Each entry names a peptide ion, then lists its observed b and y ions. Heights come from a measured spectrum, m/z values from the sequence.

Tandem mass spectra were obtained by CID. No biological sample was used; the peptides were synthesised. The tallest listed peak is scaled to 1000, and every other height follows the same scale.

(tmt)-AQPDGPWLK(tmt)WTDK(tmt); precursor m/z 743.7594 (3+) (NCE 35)
301.207 | 90 "b1"
376.276 | 260 "y1"
429.266 | 160 "b2"
491.303 | 40 "y2"
568.347 | 70 "y5 2+"
592.350 | 80 "y3"
624.889 | 30 "y6 2+"
641.346 | 490 "b4"
698.367 | 30 "b5"
717.929 | 20 "y7 2+"
726.424 | 170 "b9 2+"
766.456 | 30 "y8 2+"
778.430 | 130 "y4"
795.420 | 1000 "b6"
819.464 | 60 "b10 2+"
852.480 | 20 "y10 2+"
869.988 | 40 "b11 2+"
901.006 | 290 "y11 2+"
927.501 | 430 "b12 2+"
965.035 | 20 "y12 2+"
981.499 | 30 "b7"
1094.583 | 30 "b8"
1135.688 | 40 "y5"
1248.772 | 10 "y6"
1434.851 | 30 "y7"

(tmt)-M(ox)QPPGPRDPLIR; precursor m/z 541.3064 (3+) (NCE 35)
498.340 | 1000 "y4"
505.264 | 53 "b2"
510.801 | 158 "y9 2+"
562.790 | 947 "b8 2+"
667.858 | 105 "b10 2+"
724.400 | 105 "b11 2+"

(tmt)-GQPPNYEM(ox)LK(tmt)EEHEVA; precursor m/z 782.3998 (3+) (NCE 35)
415.250 | 273 "b2"
455.225 | 136 "y4"
584.267 | 91 "y5"
592.330 | 45 "y8 2+"
665.847 | 91 "y9 2+"
713.310 | 454 "y6"
723.399 | 227 "b5"
816.945 | 454 "b10 2+"
881.466 | 500 "b11 2+"
886.462 | 45 "b6"
945.987 | 1000 "b12 2+"
965.975 | 182 "y14 2+"
1014.517 | 182 "b13 2+"
1015.505 | 182 "b7"
1070.568 | 91 "y7"

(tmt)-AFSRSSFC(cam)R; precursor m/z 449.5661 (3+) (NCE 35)
175.119 | 267 "y1"
241.613 | 33 "y3 2+"
301.207 | 533 "b1"
335.150 | 300 "y2"
346.208 | 933 "b4 2+"
389.724 | 100 "b5 2+"
406.695 | 100 "y6 2+"
433.240 | 333 "b6 2+"
482.218 | 467 "y3"
506.774 | 700 "b7 2+"
523.745 | 167 "y8 2+"
535.308 | 333 "b3"
569.250 | 533 "y4"
586.790 | 1000 "b8 2+"
656.282 | 967 "y5"

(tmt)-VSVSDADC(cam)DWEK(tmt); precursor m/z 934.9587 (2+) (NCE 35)
329.239 | 130 "b1"
376.276 | 230 "y1"
416.271 | 150 "b2"
505.318 | 90 "y2"
515.339 | 140 "b3"
602.371 | 90 "b4"
691.398 | 1000 "y3"
717.398 | 860 "b5"
788.435 | 110 "b6"
806.425 | 90 "y4"
903.462 | 630 "b7"
966.455 | 540 "y5"
1063.493 | 60 "b8"
1081.482 | 140 "y6"
1152.519 | 700 "y7"
1178.520 | 810 "b9"
1267.546 | 100 "y8"
1354.578 | 240 "y9"
1364.599 | 60 "b10"
1453.647 | 60 "y10"
1493.642 | 140 "b11"
1540.679 | 240 "y11"